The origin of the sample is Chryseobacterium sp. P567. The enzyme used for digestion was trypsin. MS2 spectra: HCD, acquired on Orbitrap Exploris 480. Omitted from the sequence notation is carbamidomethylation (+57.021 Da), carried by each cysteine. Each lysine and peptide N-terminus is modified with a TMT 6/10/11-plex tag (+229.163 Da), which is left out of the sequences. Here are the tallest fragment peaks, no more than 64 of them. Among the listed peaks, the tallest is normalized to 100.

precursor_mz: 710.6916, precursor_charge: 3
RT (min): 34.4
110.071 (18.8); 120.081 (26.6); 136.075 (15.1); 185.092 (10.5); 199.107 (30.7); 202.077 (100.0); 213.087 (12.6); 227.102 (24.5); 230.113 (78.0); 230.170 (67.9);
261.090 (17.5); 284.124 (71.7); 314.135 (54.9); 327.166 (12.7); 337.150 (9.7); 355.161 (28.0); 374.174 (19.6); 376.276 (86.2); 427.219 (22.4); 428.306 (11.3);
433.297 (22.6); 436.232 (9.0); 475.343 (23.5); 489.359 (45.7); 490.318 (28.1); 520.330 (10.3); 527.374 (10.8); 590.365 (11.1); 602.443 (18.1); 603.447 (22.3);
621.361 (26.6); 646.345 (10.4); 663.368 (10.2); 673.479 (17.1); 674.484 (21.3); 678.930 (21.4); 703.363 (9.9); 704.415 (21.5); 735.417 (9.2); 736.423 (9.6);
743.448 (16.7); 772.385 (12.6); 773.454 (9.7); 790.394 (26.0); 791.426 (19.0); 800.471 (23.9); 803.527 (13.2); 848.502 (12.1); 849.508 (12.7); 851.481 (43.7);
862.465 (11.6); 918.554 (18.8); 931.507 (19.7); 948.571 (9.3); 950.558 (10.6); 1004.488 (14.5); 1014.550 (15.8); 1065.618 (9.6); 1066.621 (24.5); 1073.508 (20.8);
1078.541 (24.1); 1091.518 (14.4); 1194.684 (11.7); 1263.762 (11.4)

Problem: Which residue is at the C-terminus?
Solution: Lysine, symbol K.

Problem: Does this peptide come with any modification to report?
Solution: Yep: oxidation on M13.

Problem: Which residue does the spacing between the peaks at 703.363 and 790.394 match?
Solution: A residue mass of 87.032, that of serine (S), matches the observed gap of 87.031.

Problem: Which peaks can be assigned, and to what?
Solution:
y1	376.276
y2	490.318
y3	621.361
b4	646.345
b5	703.363
b6	790.394
b8	1004.488
b9	1091.518
y5-64	791.426
y6-64	862.465
b6-18	772.385
b9-18	1073.508
whole tag	230.170

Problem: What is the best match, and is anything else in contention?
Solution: MVGEGSVDSLASM(ox)MNK
Reliability: fairly high

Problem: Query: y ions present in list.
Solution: y1, y2 and y3.

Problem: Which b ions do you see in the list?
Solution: b4, b5, b6, b8 and b9.